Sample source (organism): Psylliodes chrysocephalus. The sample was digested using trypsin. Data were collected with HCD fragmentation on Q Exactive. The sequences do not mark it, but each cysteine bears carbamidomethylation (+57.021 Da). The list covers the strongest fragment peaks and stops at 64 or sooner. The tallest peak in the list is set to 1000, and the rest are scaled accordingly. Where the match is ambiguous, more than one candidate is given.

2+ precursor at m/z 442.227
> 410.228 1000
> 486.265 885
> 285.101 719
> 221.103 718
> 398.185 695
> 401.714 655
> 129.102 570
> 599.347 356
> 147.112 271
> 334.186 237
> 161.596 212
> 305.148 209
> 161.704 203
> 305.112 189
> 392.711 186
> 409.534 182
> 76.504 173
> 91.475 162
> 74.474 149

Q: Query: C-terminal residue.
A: Lysine [K].

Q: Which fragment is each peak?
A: 147.112 is y1 +K, 486.265 is y4 +PNQ, 599.347 is y5 +L, 285.101 is b2 +M(ox)H, 398.185 is b3 +L, 129.102 is y1-H2O, 221.103 is b2-CH4SO, 334.186 is b3-CH4SO, 410.228 is prec-CH4SO^2

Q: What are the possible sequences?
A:
1. M(ox)HLPNQK: near certain

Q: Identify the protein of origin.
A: Apolipophorin (PSYICH_LOCUS3168, A0A9P0CET2), residues 1132 to 1138.

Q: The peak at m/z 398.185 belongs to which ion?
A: The ion at m/z 398.185 is b3, corresponding to the first 3 residues (MHL), charge 1+.

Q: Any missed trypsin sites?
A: None present.